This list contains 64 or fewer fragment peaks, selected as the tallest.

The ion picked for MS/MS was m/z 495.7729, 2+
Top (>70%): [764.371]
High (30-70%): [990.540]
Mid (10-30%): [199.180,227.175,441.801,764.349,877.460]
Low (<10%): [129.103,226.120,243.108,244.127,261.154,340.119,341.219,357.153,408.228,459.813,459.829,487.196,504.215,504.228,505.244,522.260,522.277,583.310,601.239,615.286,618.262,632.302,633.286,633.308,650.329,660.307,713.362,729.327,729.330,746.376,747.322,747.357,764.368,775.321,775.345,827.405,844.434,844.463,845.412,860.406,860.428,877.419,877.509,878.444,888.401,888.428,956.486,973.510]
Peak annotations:
129.103 y1-H2O
199.180 a2
227.175 b2
244.127 y2-NH3
261.154 y2
341.219 b3
357.153 internal NQN
408.228 y3
505.244 y4-NH3
522.260 y4
583.310 b5
633.308 y5-NH3
650.329 y5
713.362 b6-NH3
764.368 y6
827.405 b7-NH3
844.434 b7
860.428 y7-NH3
877.460 y7
990.540 parent
Match: LLNQNFNK - very high
PTMs: none
Elemental formula: C44H71N13O13
Matched intensity: 47%
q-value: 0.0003
Protein's organism: Fasciola hepatica
Measured neutral mass: 989.531 Da

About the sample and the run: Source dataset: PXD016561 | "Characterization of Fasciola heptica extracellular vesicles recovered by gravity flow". Sampled organism(s): Fasciola hepatica. Experimental condition: material: extracellular vesicles from excretory-secretory products; time: adult stage, 5 h culture; extract: gravity flow dialysis isolation. Digestion protease: trypsin.